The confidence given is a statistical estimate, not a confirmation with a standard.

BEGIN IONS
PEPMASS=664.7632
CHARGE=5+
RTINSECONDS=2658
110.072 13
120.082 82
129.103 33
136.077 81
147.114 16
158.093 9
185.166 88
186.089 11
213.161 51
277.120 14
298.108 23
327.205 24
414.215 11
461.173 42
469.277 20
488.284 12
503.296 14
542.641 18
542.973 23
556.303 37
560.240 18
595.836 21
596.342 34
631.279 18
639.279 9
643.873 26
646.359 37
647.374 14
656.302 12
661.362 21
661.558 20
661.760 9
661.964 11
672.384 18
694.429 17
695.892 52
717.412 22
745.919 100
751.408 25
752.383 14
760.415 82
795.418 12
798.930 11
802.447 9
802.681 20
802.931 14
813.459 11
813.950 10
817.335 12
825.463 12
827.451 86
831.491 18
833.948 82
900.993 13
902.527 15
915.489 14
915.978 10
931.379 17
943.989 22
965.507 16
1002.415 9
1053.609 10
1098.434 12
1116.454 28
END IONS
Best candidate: IPERVVHAKGAGAFGYFEVTHDITKYSKAK
Estimated confidence: 90%
PTMs: none; Chemical formula: C153H235N41O42; Intensity explained: 62%; Bonds covered: 14 of 29; Protein's organism: Homo sapiens; Precursor neutral mass: 3318.780 Da
Fragment annotation:
| m/z | ion |
|---|---|
| 147.114 | y1 |
| 596.342 | y5 |
| 1053.609 | y9 |
| 595.836 | y10^2 |
| 646.359 | y11^2 |
| 695.892 | y12^2 |
| 760.415 | y13^2 |
| 833.948 | y14^2 |
| 556.303 | y14^3 |
| 915.489 | y15^2 |
| 943.989 | y16^2 |
| 694.429 | b6 |
| 831.491 | b7 |
| 902.527 | b8 |
| 643.873 | b13^2 |
| 717.412 | b14^2 |
| 745.919 | b15^2 |
| 827.451 | b16^2 |
| 900.993 | b17^2 |
| 965.507 | b18^2 |
| 129.103 | y1-18 |
| 751.408 | y13-18^2 |
| 661.362 | precursor-17^5 |
| 186.089 | internal-GAG |
| 277.120 | internal-FE |
| 110.072 | imm. H |
| 120.082 | imm. F |
| 136.077 | imm. Y |
| 661.558 | precursor-17^5 isotope |
| 661.760 | precursor-17^5 2nd isotope |
| 661.964 | precursor-17^5 3rd isotope |

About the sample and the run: organism=Homo sapiens. enzyme=trypsin. Spectra were acquired by HCD fragmentation.